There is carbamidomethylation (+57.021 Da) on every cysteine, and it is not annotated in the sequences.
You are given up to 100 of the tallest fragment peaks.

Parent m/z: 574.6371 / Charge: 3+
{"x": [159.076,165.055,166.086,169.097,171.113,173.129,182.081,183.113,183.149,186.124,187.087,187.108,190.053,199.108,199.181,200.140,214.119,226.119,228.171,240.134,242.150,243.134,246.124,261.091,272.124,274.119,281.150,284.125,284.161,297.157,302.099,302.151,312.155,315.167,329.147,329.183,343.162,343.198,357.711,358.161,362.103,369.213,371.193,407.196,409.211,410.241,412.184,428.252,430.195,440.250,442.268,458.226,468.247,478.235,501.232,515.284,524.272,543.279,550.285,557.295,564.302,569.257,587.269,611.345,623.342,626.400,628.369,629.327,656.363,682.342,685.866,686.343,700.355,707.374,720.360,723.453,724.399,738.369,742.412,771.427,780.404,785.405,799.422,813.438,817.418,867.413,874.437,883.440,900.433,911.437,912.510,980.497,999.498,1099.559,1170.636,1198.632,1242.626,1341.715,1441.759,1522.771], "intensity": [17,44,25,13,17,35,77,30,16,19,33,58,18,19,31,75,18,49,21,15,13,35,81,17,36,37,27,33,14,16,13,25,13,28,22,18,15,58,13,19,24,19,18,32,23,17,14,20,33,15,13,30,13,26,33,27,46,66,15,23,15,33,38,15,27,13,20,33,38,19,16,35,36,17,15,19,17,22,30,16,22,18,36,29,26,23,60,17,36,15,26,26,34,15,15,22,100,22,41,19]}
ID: AKDADKLLEDVKDVY [very high, 99%]
Molecular formula: C76H124N18O27; Precursor error: +0.7 ppm; Bonds covered: 11 of 14; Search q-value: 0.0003; Protein: Uncharacterized protein F23B12.7 (F23B12.7, Q19753); Species: Caenorhabditis elegans; Order not fixed by the main ion series: A1-K2, A4-D5, K12-D13
Fragment assignments: 182.081 [y1], 200.140 [b2], 343.198 [int DVK], 524.272 [y4], 1441.759 [b13], 629.327 [b6], 430.195 [int KDAD], 501.232 [b5], 742.412 [b7], 458.226 [int DVKD], 183.113 [b2-NH3], 315.167 [b3], 281.150 [y2], 623.342 [y5], 980.497 [y8], 817.418 [y14-NH3++], 867.413 [y7], 738.369 [y6], 1198.632 [b11], 428.252 [b8++], 1522.771 [y13], 358.161 [int LED], 724.399 [b7-H2O], 297.157 [b3-H2O], 550.285 [b10++], 720.360 [y6-H2O], 1170.636 [a11], 611.345 [y10++], 1099.559 [b10], 302.099 [int DAD], 442.268 [int VKDV]

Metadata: Organism(s): Caenorhabditis elegans. Sample details: strain: syp-4::ha(ie29); gfp::cosa-1(meIs8); genotype: HA-tagged SYP-4, GFP-tagged COSA-1; material: meiotic nuclei from germline; time: young adult (48 hours after L1); medium: peptone-enriched nematode growth medium with E. coli OP50; treatment: bait: anti-HA antibody (SYP-4::HA); extract: anti-HA immunoprecipitation, in-gel digestion. Digestion enzyme: chymotrypsin.